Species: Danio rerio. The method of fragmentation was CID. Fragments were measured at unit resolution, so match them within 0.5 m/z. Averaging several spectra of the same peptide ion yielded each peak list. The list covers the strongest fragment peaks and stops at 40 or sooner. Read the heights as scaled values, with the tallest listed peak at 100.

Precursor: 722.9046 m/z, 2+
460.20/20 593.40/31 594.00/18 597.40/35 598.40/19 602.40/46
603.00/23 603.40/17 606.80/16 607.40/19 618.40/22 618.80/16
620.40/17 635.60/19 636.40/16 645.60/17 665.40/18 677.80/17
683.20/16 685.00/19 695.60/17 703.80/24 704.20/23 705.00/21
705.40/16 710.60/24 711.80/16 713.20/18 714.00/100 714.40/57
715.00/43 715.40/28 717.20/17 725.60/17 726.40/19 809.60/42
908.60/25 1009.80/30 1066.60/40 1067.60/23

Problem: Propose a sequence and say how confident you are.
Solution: VAAHGTVVLHGLDR (confidence 99%)

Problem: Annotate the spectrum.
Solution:
| m/z | ion |
|---|---|
| 460.20 | y4 |
| 597.40 | y5 |
| 710.60 | y6 |
| 809.60 | y7 |
| 908.60 | y8 |
| 1009.80 | y9 |
| 1066.60 | y10 |
| 602.40 | y11^2 |
| 618.40 | b7-18 |
| 714.00 | prec-18^2 |
| 1067.60 | y10+i |

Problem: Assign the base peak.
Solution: Peak m/z 714.00 -> prec-18^2: the whole peptide after loss of water.

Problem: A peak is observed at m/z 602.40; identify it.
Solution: At m/z 602.40 the ion is y11^2, which denotes the last 11 residues (HGTVVLHGLDR), charge 2+.